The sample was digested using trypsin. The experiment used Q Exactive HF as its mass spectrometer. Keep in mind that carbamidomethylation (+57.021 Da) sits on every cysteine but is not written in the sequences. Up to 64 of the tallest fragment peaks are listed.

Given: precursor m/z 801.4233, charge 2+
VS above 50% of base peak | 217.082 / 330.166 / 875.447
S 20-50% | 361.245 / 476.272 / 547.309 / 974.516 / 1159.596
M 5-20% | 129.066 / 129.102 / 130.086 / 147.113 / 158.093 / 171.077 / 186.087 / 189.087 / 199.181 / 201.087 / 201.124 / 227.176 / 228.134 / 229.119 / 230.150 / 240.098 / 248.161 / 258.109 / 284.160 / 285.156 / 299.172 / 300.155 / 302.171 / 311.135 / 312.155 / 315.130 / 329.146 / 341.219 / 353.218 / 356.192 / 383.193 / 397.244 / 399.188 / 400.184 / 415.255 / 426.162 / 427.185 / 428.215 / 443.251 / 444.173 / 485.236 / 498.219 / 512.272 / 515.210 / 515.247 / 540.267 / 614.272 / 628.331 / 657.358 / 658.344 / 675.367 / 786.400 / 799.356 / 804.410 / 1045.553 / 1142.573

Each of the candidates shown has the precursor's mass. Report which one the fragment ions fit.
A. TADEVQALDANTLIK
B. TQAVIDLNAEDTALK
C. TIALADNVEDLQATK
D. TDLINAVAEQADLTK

D, TDLINAVAEQADLTK.

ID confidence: 0.99
Ion assignments: 129.10 y1-H2O, 130.09 y1-NH3, 147.11 y1, 158.09 internal-NA-CO, 186.09 internal-NA, 189.09 a2, 199.18 internal-LI-CO, 201.09 internal-AE, 201.12 internal-DL-CO, 217.08 b2, 227.18 internal-LI, 228.13 internal-IN, 229.12 internal-DL, 230.15 y2-H2O, 240.10 internal-EQ-H2O, 248.16 y2, 258.11 internal-EQ, 285.16 internal-NAV, 299.17 internal-INA, 300.16 internal-VAE, 302.17 a3, 311.14 internal-AEQ-H2O, 312.16 b3-H2O, 315.13 internal-QAD, 329.15 internal-AEQ, 330.17 b3, 341.22 internal-LIN, 356.19 internal-NAVA, 361.25 y3, 400.18 internal-AEQA, 415.26 a4, 428.22 internal-VAEQ, 443.25 b4, 444.17 internal-EQAD, 476.27 y4, 540.27 b5-NH3, 547.31 y5, 628.33 b6, 657.36 y6-H2O, 658.34 y6-NH3, 675.37 y6, 786.40 y7-H2O, 804.41 y7, 875.45 y8, 974.52 y9, 1045.55 y10, 1142.57 y11-NH3, 1159.60 y11